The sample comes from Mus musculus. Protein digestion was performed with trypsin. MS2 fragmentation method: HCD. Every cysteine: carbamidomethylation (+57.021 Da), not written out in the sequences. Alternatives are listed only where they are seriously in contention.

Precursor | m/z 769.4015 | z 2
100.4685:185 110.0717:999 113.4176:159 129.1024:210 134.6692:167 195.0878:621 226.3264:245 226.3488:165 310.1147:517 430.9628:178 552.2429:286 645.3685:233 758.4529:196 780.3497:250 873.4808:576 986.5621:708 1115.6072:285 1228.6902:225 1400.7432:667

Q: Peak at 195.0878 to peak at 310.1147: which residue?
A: They sit 115.0269 apart, and that matches aspartate (D) (residue mass 115.0269).

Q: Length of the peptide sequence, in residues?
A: Number of residues: 14.

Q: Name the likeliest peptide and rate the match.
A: HGDLELDILGAQTR (0.99)

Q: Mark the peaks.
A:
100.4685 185 unknown
110.0717 999 H immonium
113.4176 159 unknown
129.1024 210 unknown
134.6692 167 unknown
195.0878 621 b2
226.3264 245 unknown
226.3488 165 unknown
310.1147 517 b3
430.9628 178 unknown
552.2429 286 b5
645.3685 233 y6
758.4529 196 y7
780.3497 250 b7
873.4808 576 y8
986.5621 708 y9
1115.6072 285 y10
1228.6902 225 y11
1400.7432 667 y13

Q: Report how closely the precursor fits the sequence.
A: That is an error of -0.8 ppm, since the calculated m/z is 769.4021.

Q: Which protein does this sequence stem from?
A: Chondroitin sulfate proteoglycan 4 (Cspg4, Q8VHY0), residues 479 to 492.

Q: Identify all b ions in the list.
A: b2, b3, b5 and b7.

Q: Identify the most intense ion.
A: m/z 110.0717 corresponds to H immonium, i.e. the immonium ion of histidine.